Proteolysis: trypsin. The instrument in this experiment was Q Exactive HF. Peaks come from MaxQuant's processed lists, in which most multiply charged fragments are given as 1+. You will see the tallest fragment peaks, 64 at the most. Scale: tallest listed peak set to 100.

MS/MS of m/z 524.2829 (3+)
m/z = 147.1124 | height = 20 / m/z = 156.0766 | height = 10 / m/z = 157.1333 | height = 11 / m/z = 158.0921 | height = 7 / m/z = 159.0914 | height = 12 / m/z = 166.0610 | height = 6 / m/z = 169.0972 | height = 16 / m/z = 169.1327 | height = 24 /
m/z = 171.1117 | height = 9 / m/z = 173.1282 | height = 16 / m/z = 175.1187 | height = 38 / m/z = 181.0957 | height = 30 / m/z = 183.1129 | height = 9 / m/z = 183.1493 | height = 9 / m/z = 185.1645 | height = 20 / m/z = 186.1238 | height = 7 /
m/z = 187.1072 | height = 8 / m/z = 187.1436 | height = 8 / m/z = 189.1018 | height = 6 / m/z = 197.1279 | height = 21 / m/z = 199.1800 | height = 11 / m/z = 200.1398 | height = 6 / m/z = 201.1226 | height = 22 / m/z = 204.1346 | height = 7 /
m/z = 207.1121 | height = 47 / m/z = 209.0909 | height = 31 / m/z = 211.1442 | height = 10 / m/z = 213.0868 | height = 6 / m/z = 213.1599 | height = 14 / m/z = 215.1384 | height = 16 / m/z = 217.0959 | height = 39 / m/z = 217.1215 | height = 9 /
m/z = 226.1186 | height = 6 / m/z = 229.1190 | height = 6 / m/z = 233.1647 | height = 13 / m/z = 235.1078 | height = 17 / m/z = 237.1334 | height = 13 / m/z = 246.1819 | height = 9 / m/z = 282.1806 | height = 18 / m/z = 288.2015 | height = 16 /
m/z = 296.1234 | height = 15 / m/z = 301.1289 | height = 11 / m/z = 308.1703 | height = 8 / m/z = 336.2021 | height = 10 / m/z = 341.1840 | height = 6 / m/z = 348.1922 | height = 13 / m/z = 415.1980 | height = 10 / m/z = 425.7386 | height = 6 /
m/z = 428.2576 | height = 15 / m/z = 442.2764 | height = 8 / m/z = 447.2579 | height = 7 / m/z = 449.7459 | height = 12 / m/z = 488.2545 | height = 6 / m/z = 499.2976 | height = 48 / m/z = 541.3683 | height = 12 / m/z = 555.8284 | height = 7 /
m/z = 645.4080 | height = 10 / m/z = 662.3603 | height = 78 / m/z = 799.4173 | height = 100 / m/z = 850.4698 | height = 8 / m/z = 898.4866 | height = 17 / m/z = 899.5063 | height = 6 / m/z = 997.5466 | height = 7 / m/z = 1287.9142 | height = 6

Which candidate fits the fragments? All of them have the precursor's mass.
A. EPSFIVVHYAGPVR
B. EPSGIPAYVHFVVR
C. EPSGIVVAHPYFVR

(A)
Matched ions (b and y): 10 for A, 1 for B and 2 for C.

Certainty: 0.99
Peak annotations: y7 = 799.4173, y6 = 662.3603, y5 = 499.2976, y1 = 175.1187, b2-H2O = 209.0909, y8 = 898.4866, b3-H2O = 296.1234, y4 = 428.2576, internal-SFI = 348.1922, y8++ = 449.7459, internal-VVH = 336.2021, y10++ = 555.8284, y9 = 997.5466, internal-SFIV = 447.2579, y3++ = 186.1238, y1-NH3 = 158.0921, internal-AGP = 226.1186